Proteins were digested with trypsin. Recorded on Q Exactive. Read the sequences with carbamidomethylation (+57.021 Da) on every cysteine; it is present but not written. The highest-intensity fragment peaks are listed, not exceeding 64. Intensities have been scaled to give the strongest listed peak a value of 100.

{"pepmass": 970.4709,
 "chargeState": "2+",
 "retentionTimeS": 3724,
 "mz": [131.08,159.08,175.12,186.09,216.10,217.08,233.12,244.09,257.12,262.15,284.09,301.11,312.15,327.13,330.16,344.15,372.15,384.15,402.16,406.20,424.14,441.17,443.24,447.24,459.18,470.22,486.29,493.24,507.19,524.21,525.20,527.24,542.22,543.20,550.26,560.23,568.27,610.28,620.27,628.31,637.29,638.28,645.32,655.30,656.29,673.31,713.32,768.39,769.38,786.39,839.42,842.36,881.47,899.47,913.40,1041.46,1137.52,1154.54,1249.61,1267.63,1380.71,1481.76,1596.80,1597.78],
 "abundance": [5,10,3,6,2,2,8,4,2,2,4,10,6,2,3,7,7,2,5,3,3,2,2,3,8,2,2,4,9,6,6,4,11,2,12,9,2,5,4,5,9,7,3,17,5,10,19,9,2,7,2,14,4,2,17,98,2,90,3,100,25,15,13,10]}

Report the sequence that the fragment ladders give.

The precursor sits at m/z 970.4709 with charge 2+, so the neutral mass is 1938.927 Da.

For the y series, read from the C-terminus and start from water plus a proton (19.018):
y1 175.12: +156.10 = R
y2 262.15: +87.03 = S
y4 406.20: +144.05 = possibly G + S (order not shown)
y5 493.24: +87.04 = S
y6 550.26: +57.02 = G
y7 713.32: +163.06 = Y
y8 842.36: +129.04 = E
y9 913.40: +71.04 = A
y(n) 1041.46: +128.06 = possibly Q, or A + G (order not shown)
y(n) 1154.54: +113.08 = L/I
y(n) 1267.63: +113.09 = L/I
y(n) 1380.71: +113.08 = L/I
y(n) 1481.76: +101.05 = T
y(n) 1596.80: +115.04 = D
How far from the last y ion to MH+? 343.13 = a stretch of undetermined residues

Here is the b series, read from the N-terminus and starting from a proton (1.007):
b2 159.08: +158.07 = possibly A + S, or G + T (order not shown)
b3 216.10: +57.02 = G
b4 344.15: +128.05 = Q
b5 459.18: +115.03 = D
b6 560.23: +101.05 = T
b7 673.31: +113.08 = L/I
b8 786.39: +113.08 = L/I
b9 899.47: +113.08 = L/I

These singly charged ions give only part of the sequence: (158.07 Da)GQDTLLL(128.06 Da)AEYGS(144.05 Da)SR. Any L could be I.

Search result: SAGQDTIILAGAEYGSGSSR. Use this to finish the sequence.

- SA: calculated 158.069, observed 158.07
- AG: calculated 128.059, observed 128.06
- GS: calculated 144.053, observed 144.05
Whole peptide: calculated 1938.928 Da, measured 1938.927.

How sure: 99%
Fragment annotation: 131.08 a2 | 159.08 b2 | 175.12 y1 | 186.09 int. GQ | 216.10 b3 | 217.08 int. DT | 244.09 int. QD | 257.12 int. AGQ | 262.15 y2 | 301.11 int. GQD | 312.15 int. DTI-H2O | 327.13 b4-NH3 | 330.16 int. DTI | 344.15 b4 | 372.15 int. AGQD | 402.16 int. GQDT | 406.20 y4 | 441.17 b5-H2O | 459.18 b5 | 493.24 y5 | 542.22 b6-H2O | 543.20 b6-NH3 | 550.26 y6 | 560.23 b6 | 645.32 a7 | 655.30 b7-H2O | 656.29 b7-NH3 | 673.31 b7 | 713.32 y7 | 768.39 b8-H2O | 769.38 b8-NH3 | 786.39 b8 | 842.36 y8 | 881.47 b9-H2O | 899.47 b9 | 913.40 y9 | 1041.46 y11 | 1137.52 y12-NH3 | 1154.54 y12 | 1249.61 y13-H2O | 1267.63 y13 | 1380.71 y14 | 1481.76 y15 | 1596.80 y16